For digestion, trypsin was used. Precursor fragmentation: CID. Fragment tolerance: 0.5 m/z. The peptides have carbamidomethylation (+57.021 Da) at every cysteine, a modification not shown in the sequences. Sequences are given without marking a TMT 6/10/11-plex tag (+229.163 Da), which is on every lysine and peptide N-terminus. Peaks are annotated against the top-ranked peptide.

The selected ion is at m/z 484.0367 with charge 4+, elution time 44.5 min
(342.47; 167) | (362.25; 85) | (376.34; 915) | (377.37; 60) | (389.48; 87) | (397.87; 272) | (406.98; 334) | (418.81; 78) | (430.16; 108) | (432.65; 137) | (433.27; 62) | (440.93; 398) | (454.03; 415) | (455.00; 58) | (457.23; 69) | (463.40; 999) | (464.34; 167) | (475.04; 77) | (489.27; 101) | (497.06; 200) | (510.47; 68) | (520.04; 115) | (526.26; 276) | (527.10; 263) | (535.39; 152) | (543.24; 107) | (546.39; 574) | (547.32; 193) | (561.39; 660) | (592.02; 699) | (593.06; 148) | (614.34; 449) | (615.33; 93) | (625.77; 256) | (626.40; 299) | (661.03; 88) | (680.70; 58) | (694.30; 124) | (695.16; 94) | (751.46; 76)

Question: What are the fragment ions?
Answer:
mz,ion
489.27,y2
546.39,y3
406.98,y5²⁺
535.39,y7²⁺
592.02,y8²⁺
440.93,y9³⁺
430.16,b2
543.24,b3
614.34,b4
751.46,b5
432.65,b6²⁺
497.06,b7²⁺
561.39,b8²⁺
625.77,b9²⁺
694.30,b10²⁺
463.40,b10³⁺
376.34,y1 or b5²⁺
547.32,y3 iso1
615.33,b4 iso1

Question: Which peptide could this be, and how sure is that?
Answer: SLLAHLQEEHGLK
Assignment confidence: secure, 99%